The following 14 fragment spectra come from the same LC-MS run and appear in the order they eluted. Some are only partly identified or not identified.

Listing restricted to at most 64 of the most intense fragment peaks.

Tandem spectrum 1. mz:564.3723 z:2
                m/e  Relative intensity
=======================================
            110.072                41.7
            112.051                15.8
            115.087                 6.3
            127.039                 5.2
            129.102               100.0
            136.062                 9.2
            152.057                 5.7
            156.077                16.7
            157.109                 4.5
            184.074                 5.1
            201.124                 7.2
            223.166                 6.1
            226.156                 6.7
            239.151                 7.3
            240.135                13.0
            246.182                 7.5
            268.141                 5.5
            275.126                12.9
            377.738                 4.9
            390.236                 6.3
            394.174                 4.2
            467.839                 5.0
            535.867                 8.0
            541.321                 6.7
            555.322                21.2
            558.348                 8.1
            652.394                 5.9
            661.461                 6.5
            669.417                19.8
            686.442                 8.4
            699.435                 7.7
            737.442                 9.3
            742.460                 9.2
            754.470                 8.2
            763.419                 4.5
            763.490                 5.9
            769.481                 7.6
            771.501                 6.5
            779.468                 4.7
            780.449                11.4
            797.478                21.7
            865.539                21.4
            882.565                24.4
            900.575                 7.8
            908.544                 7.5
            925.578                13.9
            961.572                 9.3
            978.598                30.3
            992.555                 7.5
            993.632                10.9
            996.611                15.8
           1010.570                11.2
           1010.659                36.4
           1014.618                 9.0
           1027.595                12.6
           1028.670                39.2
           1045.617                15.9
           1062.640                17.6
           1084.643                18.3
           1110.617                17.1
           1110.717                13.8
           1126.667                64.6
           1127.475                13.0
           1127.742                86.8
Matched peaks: 1127.742 -> parent, 1010.659 -> b8, 882.565 -> b7, 865.539 -> b7-NH3, 993.632 -> b8-NH3, 737.442 -> b6-NH3, 754.470 -> b6, 246.182 -> y2, 201.124 -> b2, 377.738 -> b6²⁺
Proposed sequence: SIQRRIKKV
Match confidence: 0.60
Other contenders: RRLKAEKKV (prob. 0.10); something unlisted (prob. 0.30)
The evidence is split between these peptides.

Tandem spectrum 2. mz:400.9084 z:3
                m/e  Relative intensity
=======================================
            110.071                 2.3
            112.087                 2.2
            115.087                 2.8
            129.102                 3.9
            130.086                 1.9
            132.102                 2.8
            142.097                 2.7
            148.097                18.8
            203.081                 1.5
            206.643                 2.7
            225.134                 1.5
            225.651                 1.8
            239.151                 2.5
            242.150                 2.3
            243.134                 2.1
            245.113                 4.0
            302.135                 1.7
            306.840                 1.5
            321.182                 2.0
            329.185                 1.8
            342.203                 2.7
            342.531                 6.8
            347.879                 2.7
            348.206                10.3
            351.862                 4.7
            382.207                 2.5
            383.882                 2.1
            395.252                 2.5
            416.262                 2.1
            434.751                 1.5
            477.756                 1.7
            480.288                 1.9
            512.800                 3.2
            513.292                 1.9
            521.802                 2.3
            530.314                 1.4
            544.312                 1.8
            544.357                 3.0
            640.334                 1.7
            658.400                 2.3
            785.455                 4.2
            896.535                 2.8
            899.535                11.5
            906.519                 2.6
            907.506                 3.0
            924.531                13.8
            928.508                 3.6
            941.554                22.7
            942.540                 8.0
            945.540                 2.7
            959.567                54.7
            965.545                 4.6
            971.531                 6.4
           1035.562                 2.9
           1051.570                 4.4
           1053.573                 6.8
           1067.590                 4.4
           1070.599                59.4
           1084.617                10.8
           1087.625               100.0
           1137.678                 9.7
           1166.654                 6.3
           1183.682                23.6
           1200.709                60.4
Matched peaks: 1200.709 -> parent, 941.554 -> b7, 924.531 -> b7-NH3, 1084.617 -> y8-NH3, 785.455 -> b6, 928.508 -> y7-NH3, 544.357 -> y4, 132.102 -> y1, 206.643 -> b3²⁺, 945.540 -> y7, 239.151 -> b2-NH3, 395.252 -> b3-NH3, 658.400 -> y5, 242.150 -> y2-H2O, 112.087 -> R-NH3 immonium, 416.262 -> y3, 243.134 -> y2-NH3, 329.185 -> b5²⁺, 640.334 -> b5-NH3
Proposed sequence: VRRMNKRQL
Match confidence: 0.90
Elemental formula: C49H93N21O12S
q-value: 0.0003
Protein's organism: Homo sapiens

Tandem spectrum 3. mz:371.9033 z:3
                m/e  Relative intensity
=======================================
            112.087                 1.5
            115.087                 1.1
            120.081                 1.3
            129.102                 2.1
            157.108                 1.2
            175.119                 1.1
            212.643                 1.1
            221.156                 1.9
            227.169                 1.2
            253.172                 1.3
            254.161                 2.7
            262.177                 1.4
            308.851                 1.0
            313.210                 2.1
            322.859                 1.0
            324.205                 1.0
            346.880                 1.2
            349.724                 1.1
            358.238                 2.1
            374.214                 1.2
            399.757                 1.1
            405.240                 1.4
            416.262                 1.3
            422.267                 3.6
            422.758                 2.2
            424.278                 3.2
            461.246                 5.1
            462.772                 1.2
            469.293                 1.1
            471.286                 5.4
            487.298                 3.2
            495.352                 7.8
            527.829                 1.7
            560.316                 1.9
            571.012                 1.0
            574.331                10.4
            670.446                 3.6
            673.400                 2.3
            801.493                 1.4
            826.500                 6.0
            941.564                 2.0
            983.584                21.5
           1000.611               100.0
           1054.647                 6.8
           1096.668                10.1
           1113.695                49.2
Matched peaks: 1113.695 -> parent, 574.331 -> y5, 826.500 -> b7, 424.278 -> b3-NH3, 487.298 -> y4, 673.400 -> y6, 313.210 -> b2, 221.156 -> b3²⁺, 112.087 -> R-NH3 immonium, 405.240 -> b7-NH3²⁺, 801.493 -> y7, 262.177 -> b4-NH3²⁺, 416.262 -> y3, 157.108 -> b2²⁺, 212.643 -> b3-NH3²⁺, 349.724 -> b6²⁺
Proposed sequence: RRKVSAQRL
Match confidence: 0.90
Elemental formula: C46H88N20O12
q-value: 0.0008
Protein's organism: Homo sapiens

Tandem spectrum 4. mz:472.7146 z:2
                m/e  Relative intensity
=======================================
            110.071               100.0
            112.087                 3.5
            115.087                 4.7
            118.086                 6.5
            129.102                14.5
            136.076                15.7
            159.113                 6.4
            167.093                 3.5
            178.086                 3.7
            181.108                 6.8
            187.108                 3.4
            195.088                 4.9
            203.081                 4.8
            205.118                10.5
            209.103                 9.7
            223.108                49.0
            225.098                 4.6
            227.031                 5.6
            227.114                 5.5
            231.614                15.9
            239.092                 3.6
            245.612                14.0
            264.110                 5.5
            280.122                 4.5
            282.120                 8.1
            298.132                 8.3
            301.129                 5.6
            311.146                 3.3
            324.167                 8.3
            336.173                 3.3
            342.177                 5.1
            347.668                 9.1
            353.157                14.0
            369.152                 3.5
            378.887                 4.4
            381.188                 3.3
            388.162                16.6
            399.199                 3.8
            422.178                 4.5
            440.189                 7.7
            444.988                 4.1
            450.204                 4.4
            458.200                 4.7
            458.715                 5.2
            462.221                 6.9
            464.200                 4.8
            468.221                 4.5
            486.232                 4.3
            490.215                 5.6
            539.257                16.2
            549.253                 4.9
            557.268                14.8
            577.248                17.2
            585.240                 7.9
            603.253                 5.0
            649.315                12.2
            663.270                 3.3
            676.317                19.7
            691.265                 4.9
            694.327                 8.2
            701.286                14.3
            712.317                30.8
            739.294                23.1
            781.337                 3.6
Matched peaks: 110.071 -> H immonium, 223.108 -> a2, 676.317 -> y7-H2O, 388.162 -> b3, 539.257 -> y6-H2O, 136.076 -> Y immonium, 557.268 -> y6, 353.157 -> int. HASG, 205.118 -> y2, 209.103 -> int. HA, 347.668 -> y7²⁺, 324.167 -> y3-H2O, 694.327 -> y7, 282.120 -> int. SGH, 585.240 -> b6-H2O, 181.108 -> int. HA-CO, 118.086 -> y1, 301.129 -> int. YH, 264.110 -> int. SGH-H2O, 342.177 -> y3, 603.253 -> b6, 195.088 -> int. GH, 464.200 -> parent-NH3²⁺, 225.098 -> int. HS, 468.221 -> y5-H2O, 486.232 -> y5, 399.199 -> y4, 167.093 -> int. GH-CO, 369.152 -> int. SGHS, 187.108 -> y2-H2O, 381.188 -> y4-H2O
Proposed sequence: SYHASGHSV
Match confidence: 0.99
Elemental formula: C40H57N13O14
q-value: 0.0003
Protein's organism: Homo sapiens

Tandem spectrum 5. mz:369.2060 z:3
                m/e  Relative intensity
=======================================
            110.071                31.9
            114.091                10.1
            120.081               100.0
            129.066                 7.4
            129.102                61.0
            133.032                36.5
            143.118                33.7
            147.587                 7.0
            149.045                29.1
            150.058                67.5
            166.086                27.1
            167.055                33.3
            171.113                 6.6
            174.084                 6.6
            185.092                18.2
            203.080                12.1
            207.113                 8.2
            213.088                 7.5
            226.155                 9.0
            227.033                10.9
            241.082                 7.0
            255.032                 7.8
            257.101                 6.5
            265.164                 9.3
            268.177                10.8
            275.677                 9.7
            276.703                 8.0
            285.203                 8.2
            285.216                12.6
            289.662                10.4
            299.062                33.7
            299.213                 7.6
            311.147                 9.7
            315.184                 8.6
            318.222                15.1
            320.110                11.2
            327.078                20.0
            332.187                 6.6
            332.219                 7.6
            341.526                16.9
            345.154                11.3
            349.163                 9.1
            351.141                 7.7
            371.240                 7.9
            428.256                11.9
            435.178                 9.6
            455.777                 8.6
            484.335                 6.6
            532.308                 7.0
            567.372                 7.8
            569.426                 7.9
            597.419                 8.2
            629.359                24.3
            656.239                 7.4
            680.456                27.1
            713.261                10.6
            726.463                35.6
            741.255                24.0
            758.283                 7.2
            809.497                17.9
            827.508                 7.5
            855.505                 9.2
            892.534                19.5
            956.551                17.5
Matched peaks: 150.058 -> y1, 726.463 -> b6, 956.551 -> b8, 428.256 -> b7²⁺, 268.177 -> b2-NH3, 855.505 -> b7, 285.203 -> b2, 597.419 -> b5, 569.426 -> a5, 299.213 -> b5²⁺, 827.508 -> a7, 484.335 -> b4
Proposed sequence: KRKALEETM
Match confidence: 0.99
Elemental formula: C46H84N14O15S
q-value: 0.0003
Protein's organism: Homo sapiens

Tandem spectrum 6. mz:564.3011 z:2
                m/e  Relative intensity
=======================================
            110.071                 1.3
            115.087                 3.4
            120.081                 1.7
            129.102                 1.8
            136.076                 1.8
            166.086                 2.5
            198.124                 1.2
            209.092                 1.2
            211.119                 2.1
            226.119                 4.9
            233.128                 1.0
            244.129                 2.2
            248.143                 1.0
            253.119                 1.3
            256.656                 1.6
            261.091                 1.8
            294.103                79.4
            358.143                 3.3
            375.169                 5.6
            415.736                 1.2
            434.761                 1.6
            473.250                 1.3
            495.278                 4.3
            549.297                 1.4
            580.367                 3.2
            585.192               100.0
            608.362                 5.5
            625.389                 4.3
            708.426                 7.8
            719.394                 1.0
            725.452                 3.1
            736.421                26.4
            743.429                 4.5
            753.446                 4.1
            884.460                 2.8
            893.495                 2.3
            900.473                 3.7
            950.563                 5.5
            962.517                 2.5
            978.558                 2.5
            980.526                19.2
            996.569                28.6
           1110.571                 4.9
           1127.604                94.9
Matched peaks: 608.362 -> b5-NH3, 625.389 -> b5, 884.460 -> y7, 166.086 -> y1, 962.517 -> b8, 136.076 -> Y immonium, 120.081 -> F immonium, 253.119 -> y2, 473.250 -> b8-NH3²⁺
Proposed sequence: SRKRPYSSF
Match confidence: 0.90
Elemental formula: C50H78N16O14
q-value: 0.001
Protein's organism: Homo sapiens

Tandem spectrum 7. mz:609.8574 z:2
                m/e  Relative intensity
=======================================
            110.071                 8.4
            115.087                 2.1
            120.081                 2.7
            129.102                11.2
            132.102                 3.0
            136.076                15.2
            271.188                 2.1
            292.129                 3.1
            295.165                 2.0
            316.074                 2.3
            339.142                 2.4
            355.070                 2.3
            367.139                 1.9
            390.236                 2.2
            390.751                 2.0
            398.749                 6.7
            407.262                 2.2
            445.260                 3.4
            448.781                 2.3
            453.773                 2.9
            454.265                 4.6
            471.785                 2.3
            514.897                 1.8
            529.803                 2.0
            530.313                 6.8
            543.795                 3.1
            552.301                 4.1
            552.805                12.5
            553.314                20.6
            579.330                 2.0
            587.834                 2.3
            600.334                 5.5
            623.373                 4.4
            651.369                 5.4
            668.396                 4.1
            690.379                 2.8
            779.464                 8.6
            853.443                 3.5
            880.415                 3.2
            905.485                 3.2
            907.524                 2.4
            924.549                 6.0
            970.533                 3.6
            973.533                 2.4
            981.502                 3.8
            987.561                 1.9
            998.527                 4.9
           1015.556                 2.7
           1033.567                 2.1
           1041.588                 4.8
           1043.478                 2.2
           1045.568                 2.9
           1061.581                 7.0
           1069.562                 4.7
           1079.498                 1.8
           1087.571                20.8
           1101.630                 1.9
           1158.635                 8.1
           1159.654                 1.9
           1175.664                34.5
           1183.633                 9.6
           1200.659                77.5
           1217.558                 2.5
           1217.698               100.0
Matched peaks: 136.076 -> Y immonium, 779.464 -> b6-NH3, 398.749 -> b6²⁺, 924.549 -> b7, 651.369 -> b5-NH3, 454.265 -> b7-NH3²⁺, 552.301 -> b4-NH3, 668.396 -> b5, 132.102 -> y1, 453.773 -> b7-H2O²⁺, 907.524 -> b7-NH3, 390.236 -> b6-NH3²⁺, 295.165 -> y2
Proposed sequence: RRQQVKQYL
Match confidence: 0.90
Elemental formula: C53H91N19O14
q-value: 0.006
Protein's organism: Homo sapiens

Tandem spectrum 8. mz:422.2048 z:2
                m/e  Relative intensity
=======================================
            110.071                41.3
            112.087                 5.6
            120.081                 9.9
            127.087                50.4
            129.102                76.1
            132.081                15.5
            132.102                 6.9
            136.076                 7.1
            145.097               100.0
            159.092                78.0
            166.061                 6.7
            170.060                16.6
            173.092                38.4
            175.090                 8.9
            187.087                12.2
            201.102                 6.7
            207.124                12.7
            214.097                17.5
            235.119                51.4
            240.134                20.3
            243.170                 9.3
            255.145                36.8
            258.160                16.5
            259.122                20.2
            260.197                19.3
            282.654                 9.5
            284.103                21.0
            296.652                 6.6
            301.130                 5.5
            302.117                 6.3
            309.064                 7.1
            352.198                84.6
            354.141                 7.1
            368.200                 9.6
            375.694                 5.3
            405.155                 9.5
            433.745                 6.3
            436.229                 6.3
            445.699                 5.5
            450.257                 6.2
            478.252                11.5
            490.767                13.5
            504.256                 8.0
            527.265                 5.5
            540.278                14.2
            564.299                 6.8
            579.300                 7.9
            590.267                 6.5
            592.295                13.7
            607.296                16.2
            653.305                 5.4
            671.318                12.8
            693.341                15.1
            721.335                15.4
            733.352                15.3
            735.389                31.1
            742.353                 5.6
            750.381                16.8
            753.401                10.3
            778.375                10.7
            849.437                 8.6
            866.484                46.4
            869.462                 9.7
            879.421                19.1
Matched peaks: 145.097 -> a2, 352.198 -> y3, 110.071 -> H immonium, 173.092 -> b2, 255.145 -> y2, 540.278 -> y5, 671.318 -> y6, 742.353 -> y7, 653.305 -> y6-H2O
Proposed sequence: TAMSTPHV
Match confidence: 0.98
Elemental formula: C35H58N10O12S
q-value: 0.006
Protein's organism: Homo sapiens

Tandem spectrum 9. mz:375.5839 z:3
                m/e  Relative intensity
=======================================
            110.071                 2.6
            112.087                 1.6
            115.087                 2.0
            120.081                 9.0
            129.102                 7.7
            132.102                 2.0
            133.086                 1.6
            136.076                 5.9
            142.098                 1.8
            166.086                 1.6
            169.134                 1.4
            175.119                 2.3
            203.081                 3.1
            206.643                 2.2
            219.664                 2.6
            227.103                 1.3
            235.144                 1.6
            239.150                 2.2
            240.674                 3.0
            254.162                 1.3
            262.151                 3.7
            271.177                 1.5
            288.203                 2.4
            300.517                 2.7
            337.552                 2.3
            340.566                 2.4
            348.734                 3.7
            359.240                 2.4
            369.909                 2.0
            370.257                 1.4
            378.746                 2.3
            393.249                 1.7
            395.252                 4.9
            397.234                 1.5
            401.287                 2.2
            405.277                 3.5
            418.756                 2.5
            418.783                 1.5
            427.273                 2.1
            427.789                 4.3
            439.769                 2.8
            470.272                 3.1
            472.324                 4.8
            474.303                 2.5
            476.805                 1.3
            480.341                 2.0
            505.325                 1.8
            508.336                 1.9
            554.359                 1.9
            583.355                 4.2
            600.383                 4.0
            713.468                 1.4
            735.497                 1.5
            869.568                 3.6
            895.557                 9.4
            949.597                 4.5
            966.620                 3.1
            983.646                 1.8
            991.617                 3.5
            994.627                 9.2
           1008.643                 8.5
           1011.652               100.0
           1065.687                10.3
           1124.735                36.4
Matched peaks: 1124.735 -> parent, 120.081 -> b2-NH3²⁺, 1008.643 -> y8-NH3, 395.252 -> b3-NH3, 472.324 -> y4, 583.355 -> y5-NH3, 600.383 -> y5, 869.568 -> y7, 288.203 -> y2, 239.150 -> b2-NH3, 401.287 -> y3, 206.643 -> b3²⁺, 369.909 -> parent-NH3³⁺, 132.102 -> y1, 508.336 -> b4-NH3, 112.087 -> R-NH3 immonium, 271.177 -> y2-NH3, 713.468 -> y6
Proposed sequence: VRRLQALRL
Match confidence: 0.99
Elemental formula: C49H93N19O11
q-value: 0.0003
Protein's organism: Homo sapiens

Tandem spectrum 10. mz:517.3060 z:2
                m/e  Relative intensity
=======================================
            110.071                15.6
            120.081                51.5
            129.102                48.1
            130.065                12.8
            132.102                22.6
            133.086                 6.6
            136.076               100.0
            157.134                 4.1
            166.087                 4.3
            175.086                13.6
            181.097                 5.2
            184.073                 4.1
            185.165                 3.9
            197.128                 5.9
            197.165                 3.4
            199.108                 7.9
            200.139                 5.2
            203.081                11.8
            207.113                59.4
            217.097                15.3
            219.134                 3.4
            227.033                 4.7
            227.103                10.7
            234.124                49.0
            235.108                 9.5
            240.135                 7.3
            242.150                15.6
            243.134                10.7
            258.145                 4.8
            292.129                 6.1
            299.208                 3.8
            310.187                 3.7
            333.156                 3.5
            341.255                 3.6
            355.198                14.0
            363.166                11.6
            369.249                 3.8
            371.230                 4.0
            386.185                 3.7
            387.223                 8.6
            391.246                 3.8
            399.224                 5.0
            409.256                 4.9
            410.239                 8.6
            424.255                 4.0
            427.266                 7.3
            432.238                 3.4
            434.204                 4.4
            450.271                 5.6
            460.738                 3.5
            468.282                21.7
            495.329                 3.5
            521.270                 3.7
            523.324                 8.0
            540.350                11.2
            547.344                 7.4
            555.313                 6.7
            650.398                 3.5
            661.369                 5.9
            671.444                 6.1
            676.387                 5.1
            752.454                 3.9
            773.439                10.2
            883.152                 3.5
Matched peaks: 136.076 -> Y immonium, 207.113 -> a2, 132.102 -> y1, 242.150 -> y2-H2O, 217.097 -> b2-H2O, 363.166 -> b3, 243.134 -> y2-NH3, 235.108 -> b2, 427.266 -> int. QAKV, 671.444 -> y6, 661.369 -> b6, 434.204 -> b4, 299.208 -> int. AKV, 341.255 -> int. KVL
Proposed sequence: AYQAKVLQL
Match confidence: 0.98
Elemental formula: C48H80N12O13
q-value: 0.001
Protein's organism: Homo sapiens

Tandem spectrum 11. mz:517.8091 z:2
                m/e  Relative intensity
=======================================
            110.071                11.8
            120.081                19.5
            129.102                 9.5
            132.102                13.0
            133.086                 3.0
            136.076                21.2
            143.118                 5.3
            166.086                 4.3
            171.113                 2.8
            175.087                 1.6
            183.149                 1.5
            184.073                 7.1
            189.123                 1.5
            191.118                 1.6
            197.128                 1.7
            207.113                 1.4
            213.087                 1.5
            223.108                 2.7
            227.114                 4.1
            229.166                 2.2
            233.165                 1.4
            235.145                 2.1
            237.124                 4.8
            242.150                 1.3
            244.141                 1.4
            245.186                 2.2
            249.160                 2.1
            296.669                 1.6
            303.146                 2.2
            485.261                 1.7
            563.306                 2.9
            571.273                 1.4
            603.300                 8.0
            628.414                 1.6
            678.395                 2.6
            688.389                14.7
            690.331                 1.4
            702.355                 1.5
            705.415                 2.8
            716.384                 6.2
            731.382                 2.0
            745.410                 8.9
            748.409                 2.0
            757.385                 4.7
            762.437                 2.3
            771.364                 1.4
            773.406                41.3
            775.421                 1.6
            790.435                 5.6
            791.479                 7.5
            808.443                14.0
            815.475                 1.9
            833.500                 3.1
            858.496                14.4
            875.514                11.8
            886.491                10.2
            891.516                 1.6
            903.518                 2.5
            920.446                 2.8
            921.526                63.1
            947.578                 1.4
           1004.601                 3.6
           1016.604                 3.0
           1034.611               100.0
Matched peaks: 1034.611 -> parent, 773.406 -> b7-NH3, 136.076 -> Y immonium, 132.102 -> y1, 886.491 -> b8-NH3, 603.300 -> b5-NH3, 791.479 -> y7, 716.384 -> b6-NH3, 790.435 -> b7, 227.114 -> b2-NH3, 563.306 -> b4, 903.518 -> b8, 762.437 -> a7, 245.186 -> y2, 628.414 -> y6, 244.141 -> b2, 947.578 -> y8
Proposed sequence: SRYRGLGLL
Match confidence: 0.99
Elemental formula: C46H79N15O12
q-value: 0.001
Protein's organism: Homo sapiens

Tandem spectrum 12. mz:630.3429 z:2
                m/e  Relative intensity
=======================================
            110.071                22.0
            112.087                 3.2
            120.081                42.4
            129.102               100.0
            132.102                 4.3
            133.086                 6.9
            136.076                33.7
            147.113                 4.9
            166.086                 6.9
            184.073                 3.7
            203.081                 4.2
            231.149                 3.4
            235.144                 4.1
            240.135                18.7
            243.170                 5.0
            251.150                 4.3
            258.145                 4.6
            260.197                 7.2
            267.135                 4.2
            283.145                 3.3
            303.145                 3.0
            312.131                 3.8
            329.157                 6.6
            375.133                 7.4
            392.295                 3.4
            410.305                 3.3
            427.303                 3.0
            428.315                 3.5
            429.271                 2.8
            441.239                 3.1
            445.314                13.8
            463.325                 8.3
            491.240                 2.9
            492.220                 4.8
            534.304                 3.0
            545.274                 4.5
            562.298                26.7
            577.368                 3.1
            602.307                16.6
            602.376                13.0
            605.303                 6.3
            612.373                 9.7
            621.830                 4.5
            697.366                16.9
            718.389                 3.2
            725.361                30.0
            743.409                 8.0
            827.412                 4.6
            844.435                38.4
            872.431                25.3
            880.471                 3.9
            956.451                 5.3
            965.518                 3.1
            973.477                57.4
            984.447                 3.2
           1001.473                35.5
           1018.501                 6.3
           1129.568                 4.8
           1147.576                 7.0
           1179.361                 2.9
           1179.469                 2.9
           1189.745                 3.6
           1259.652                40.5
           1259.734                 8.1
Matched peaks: 120.081 -> F immonium, 110.071 -> H immonium, 743.409 -> b7, 166.086 -> y1, 621.830 -> parent-NH3²⁺, 267.135 -> y2, 880.471 -> b8
Proposed sequence: KFLGPAEHLTF
Match confidence: 0.60
Other contenders: something unlisted (prob. 0.40)
Apparently also in the isolation window: RYLEYFEKI, 2+, precursor 630.83. Ions: 132.102 -> y1, 260.197 -> y2, 562.298 -> b4, 725.361 -> b5, 872.431 -> b6, 1001.473 -> b7, 1129.568 -> b8

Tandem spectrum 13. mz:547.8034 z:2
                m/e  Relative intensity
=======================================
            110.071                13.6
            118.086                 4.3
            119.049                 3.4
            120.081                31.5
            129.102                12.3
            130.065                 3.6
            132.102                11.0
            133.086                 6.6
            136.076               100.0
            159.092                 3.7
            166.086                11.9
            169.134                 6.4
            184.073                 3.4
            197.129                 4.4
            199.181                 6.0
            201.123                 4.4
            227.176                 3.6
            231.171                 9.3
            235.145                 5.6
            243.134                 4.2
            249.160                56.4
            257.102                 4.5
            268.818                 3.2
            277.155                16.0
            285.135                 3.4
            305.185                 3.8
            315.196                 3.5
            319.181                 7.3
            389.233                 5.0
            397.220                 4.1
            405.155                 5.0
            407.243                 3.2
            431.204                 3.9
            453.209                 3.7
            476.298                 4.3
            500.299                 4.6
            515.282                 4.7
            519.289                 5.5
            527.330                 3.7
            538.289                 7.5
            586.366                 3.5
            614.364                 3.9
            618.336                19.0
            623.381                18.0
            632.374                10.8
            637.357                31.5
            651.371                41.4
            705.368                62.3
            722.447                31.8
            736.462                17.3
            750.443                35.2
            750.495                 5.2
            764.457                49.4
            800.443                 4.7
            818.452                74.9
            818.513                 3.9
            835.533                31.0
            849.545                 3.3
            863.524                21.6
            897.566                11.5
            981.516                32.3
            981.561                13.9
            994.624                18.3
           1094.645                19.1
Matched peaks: 136.076 -> Y immonium, 818.452 -> y7, 705.368 -> y6, 249.160 -> a2, 981.516 -> y8, 618.336 -> y5, 277.155 -> b2, 800.443 -> y7-H2O, 431.204 -> y3-NH3, 159.092 -> W immonium
Proposed sequence: IYLSGLRSW
Match confidence: 0.99
Elemental formula: C52H79N13O13
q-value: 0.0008
Protein's organism: Homo sapiens
Apparently also in the isolation window: VPFRHLLLV, 2+, precursor 547.35. Ions: 118.086 -> y1, 197.129 -> b2, 231.171 -> y2, 500.299 -> b4, 637.357 -> b5, 750.443 -> b6, 750.495 -> y6, 863.524 -> b7, 897.566 -> y7, 994.624 -> y8

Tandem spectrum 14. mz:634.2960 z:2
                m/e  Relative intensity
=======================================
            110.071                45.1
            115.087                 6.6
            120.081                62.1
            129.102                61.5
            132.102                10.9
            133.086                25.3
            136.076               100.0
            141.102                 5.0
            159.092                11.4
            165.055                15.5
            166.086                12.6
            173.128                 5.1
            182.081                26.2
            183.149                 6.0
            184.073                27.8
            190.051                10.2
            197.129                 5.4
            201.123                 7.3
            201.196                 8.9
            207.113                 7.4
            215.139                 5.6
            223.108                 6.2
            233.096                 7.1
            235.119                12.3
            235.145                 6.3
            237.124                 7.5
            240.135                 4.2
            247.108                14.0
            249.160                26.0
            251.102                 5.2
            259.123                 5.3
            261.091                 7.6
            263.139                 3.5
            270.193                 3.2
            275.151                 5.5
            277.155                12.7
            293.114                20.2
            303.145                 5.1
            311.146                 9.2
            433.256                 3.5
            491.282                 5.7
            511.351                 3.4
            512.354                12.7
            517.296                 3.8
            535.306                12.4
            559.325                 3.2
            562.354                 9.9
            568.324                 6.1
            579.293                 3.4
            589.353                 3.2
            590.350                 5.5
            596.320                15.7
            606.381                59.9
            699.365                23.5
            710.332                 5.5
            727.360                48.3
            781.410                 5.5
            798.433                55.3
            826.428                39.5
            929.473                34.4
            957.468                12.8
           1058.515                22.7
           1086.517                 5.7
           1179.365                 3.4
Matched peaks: 136.076 -> Y immonium, 798.433 -> a6, 727.360 -> b5, 826.428 -> b6, 929.473 -> a7, 182.081 -> y1, 699.365 -> a5, 1058.515 -> a8, 293.114 -> y2-H2O, 596.320 -> b4, 957.468 -> b7, 568.324 -> a4, 1086.517 -> b8, 710.332 -> b5-NH3, 303.145 -> b2-NH3, 433.256 -> b3, 579.293 -> b4-NH3
Proposed sequence: RYLYMVMEY
Match confidence: 0.99
Elemental formula: C59H86N12O15S2
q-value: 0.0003

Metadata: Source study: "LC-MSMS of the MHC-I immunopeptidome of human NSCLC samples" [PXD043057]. The sample was sourced from Homo sapiens. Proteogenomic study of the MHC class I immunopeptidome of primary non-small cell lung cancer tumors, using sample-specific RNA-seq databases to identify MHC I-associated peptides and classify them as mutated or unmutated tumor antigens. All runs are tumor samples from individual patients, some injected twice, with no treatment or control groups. Recorded for this sample: material: lung tumor tissue; clinical group: non-small cell lung carcinoma; extract: MHC class I immunoprecipitation (W6/32), eluted peptides. Prep note: protease digestion skipped. MS/MS acquired on orbitrap.